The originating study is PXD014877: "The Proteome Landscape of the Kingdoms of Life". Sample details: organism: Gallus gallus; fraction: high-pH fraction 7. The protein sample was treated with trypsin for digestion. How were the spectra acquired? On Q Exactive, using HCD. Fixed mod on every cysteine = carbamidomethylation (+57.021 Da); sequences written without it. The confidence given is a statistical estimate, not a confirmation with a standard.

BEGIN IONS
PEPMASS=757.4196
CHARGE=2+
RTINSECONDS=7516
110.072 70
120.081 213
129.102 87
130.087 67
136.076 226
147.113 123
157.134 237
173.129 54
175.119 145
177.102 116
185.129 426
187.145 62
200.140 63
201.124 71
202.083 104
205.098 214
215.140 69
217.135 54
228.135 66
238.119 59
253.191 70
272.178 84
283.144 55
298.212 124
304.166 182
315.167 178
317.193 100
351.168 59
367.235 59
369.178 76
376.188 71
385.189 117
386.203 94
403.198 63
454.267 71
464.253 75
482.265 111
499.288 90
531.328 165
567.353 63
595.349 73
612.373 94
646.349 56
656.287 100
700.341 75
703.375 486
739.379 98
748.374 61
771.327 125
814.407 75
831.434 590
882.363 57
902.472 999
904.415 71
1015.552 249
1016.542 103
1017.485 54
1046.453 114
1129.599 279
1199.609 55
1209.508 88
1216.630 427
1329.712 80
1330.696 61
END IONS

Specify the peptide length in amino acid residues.
15 amino acid residues.

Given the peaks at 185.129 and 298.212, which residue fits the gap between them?
Gap 113.083: leucine or isoleucine (L/I), residue mass 113.084.

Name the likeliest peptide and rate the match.
ALLSNLAQGDTLAAR (prob. 99%)

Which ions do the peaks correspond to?
a2: 157.134
internal-LS-CO: 173.129
y1: 175.119
b2: 185.129
internal-TL-CO: 187.145
internal-NL-CO: 200.140
internal-LS: 201.124
internal-SN: 202.083
internal-TL: 215.140
internal-NL: 228.135
b3: 298.212
internal-LSN: 315.167
y3: 317.193
b4-H2O: 367.235
internal-SNLA: 386.203
b5-NH3: 482.265
b5: 499.288
y5: 531.328
b6-NH3: 595.349
b6: 612.373
y6: 646.349
y7: 703.375
y8-NH3: 814.407
y8: 831.434
y9: 902.472
y10: 1015.552
y11: 1129.599
y12-NH3: 1199.609
y12: 1216.630
y13: 1329.712

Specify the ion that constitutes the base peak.
m/z 902.472 is identified as y9, representing the last 9 residues (AQGDTLAAR), charge 1+.

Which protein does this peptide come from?
AT-rich interactive domain-containing protein 1B (Arid1b, E9Q4N7, Mus musculus), residues 2190 to 2204 (other genes whose proteins hold it: 3).

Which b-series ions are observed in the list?
b2, b3, b5 and b6.